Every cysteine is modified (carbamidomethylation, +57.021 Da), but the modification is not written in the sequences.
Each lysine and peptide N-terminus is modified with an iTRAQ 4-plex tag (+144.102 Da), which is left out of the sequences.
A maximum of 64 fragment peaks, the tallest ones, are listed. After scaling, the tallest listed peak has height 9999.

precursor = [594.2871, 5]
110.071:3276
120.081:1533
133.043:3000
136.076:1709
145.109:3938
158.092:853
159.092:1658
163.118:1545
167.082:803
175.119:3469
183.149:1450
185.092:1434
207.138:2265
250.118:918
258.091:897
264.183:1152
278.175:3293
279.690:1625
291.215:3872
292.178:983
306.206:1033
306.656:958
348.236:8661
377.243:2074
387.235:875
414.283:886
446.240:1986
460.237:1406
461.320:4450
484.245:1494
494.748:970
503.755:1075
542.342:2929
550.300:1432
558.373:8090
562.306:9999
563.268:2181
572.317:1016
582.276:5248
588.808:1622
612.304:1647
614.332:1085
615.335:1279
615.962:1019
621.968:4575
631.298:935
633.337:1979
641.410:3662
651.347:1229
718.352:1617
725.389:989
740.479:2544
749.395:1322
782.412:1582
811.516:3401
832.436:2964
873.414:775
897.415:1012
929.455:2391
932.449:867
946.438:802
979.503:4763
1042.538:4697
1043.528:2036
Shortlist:
1. MAHQLGHSLGMQHDGFPCTCPLGK - 99%
Calculated monoisotopic mass: 2966.4016 Da; Precursor error: -0.8 ppm; Cleavages seen: 15 of 23; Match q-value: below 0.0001; Protein: Disintegrin and metalloproteinase domain-containing protein 7 (Adam7, O35227); Measured neutral mass: 2966.399 Da
Explained peaks: {"imm H": 110.07, "imm F": 120.08, "imm C(cam)": 133.04, "intact tag": 145.11, "y4²⁺": 279.69, "y1": 291.22, "b4²⁺": 306.66, "y2": 348.24, "b7²⁺": 460.24, "y3": 461.32, "b3": 484.25, "b8-H2O²⁺": 494.75, "b8²⁺": 503.76, "y4": 558.37, "b14³⁺": 563.27, "b15³⁺": 582.28, "b10²⁺": 588.81, "b4": 612.30, "b16³⁺": 631.30, "b12²⁺": 718.35, "b5": 725.39, "b6": 782.41, "b16²⁺": 946.44}

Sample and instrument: The analysed material came from Mus musculus. The sample: material: sperm; itraq mix: Cmtm4 knockout and wild type. Digestion was done with trypsin. What were the spectra measured on? Q Exactive.